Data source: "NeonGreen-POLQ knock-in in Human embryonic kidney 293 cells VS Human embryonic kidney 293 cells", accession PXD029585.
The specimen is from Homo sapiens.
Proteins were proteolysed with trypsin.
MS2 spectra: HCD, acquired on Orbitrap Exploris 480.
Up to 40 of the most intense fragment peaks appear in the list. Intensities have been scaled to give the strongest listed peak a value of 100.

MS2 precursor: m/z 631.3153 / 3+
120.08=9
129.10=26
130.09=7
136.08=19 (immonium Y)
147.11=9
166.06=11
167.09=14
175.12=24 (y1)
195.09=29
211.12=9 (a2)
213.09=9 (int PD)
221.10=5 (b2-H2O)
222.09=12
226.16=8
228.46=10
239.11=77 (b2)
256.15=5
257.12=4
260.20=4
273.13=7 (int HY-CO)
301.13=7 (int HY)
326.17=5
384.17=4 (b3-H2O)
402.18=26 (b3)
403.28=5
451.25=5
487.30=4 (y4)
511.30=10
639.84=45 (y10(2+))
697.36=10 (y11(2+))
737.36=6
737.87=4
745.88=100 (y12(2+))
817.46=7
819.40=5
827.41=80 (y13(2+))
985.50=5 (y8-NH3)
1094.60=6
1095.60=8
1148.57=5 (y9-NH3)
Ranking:
1) THYPDIYTREELAQR | confident
PTMs: none | Formula: C83H126N24O27 | Mass error: +0.9 ppm | Intensity explained: 68%